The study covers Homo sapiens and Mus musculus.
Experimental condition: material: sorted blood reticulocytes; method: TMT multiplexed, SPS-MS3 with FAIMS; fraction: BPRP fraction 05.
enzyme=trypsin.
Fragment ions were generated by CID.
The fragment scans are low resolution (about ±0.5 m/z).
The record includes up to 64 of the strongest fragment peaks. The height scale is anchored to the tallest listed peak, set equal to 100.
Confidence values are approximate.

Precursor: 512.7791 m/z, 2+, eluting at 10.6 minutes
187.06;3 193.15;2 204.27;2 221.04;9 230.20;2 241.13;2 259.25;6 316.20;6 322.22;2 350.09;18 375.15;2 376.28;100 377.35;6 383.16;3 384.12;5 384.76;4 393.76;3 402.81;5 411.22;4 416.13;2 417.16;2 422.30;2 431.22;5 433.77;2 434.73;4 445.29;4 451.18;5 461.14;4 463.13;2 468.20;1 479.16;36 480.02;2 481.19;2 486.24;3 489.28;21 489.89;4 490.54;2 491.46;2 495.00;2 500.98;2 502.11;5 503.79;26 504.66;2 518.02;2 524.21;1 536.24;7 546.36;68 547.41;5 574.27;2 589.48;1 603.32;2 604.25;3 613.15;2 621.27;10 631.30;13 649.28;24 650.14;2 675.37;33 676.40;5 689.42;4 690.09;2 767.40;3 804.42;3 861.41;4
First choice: YGEEGLK(tmt)
Match probability: 0.99
Molecular formula: C43[13C]4H74N9[15N]O15
Monoisotopic mass: 1023.5440 Da
Precursor error: -0.3 ppm
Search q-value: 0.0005
Precursor neutral mass: 1023.544 Da
Order not fixed by the main ion series: none
Fragment annotation:
ion	m/z
a2	193.15
b2	221.04
b3	350.09
y1	376.28
y1 13C	377.35
y5^2	402.81
y6^2	431.22
a4	451.18
b4-H2O	461.14
b4	479.16
b4 13C	480.02
y2	489.28
precursor-H2O^2	503.79
b5	536.24
y3	546.36
y3 13C	547.41
a6	621.27
b6-H2O	631.30
b6	649.28
b6 13C	650.14
y4	675.37
y4 13C	676.40
y5	804.42
y6	861.41